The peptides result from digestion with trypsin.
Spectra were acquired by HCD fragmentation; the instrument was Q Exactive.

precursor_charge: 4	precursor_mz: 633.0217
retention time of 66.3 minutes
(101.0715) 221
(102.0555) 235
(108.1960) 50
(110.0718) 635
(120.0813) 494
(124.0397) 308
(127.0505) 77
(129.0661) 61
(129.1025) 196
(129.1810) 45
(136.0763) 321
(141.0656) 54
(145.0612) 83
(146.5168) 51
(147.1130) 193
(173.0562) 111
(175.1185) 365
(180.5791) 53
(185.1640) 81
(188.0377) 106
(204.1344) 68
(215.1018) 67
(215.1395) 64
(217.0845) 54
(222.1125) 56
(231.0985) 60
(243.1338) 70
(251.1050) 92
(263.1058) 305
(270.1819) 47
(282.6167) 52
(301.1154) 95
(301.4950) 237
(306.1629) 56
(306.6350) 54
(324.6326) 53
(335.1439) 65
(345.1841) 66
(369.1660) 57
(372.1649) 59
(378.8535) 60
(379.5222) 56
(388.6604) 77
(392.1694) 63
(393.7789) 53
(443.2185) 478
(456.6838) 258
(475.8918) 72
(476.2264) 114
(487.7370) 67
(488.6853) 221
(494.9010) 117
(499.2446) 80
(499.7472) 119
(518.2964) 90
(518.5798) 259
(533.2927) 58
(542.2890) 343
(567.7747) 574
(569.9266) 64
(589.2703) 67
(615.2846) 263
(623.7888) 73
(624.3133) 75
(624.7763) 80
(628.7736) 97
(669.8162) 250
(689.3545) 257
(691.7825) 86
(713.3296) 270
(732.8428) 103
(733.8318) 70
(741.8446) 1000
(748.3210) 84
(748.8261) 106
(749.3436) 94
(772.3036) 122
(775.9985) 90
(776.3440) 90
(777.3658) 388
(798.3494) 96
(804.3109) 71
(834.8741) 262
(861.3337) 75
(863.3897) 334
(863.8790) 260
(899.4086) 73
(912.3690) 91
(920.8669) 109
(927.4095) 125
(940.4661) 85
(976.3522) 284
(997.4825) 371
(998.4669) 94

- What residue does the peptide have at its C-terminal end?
  It is arginine (R).

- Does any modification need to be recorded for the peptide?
  Yes: oxidation on M2.

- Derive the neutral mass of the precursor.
  That works out to 2528.058 Da: (m/z − 1.00728) × 4.

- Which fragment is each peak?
  175.1185 = y1 +R; 306.1629 = y2 +M; 443.2185 = y3 +H; 222.1125 = y3(2+); 542.2890 = y4 +V; 689.3545 = y5 +F; 345.1841 = y5(2+); 940.4661 = y8 +GGH; 997.4825 = y9 +G; 499.2446 = y9(2+); 567.7747 = y10(2+) +H; 378.8535 = y10(3+); 669.8162 = y12(2+) +GF; 713.3296 = y13(2+) +S; 475.8918 = y13(3+); 741.8446 = y14(2+) +G; 494.9010 = y14(3+); 777.3658 = y15(2+) +A; 518.5798 = y15(3+); 834.8741 = y16(2+) +D; 863.3897 = y17(2+) +G; 927.4095 = y19(2+) +GA; 804.3109 = b9; 861.3337 = b10 +G; 976.3522 = b11 +D; 488.6853 = b11(2+); 920.8669 = b21(2+); 732.8428 = y14-H2O(2+); 141.0656 = b2-CH4SO; 392.1694 = b5-CH4SO; 912.3690 = b11-CH4SO; 628.7736 = parent-NH3(4+); 101.0715 = internal GA-CO; 127.0505 = internal GS-H2O; 129.0661 = internal GA; 145.0612 = internal GS; 173.0562 = internal GD; 301.1154 = internal GAGD; 110.0718 = imm. H; 120.0813 = imm. F; 136.0763 = imm. Y; 476.2264 = y13(3+) isotope

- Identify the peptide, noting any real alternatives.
  GM[+15.9949]GGHGYGAGDAGSGFHGGGHFVHMR
Confidence: 99%

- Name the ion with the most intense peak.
  The ion y14(2+) gives the peak at m/z 741.8446; it corresponds to the last 14 residues (GSGFHGGGHFVHMR), charge 2+.

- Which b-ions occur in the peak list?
  b9, b10, b11 and b21.

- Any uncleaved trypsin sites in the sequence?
  None.

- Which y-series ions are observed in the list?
  y1, y2, y3, y4, y5, y8, y9, y10, y12, y13, y14, y15, y16, y17 and y19.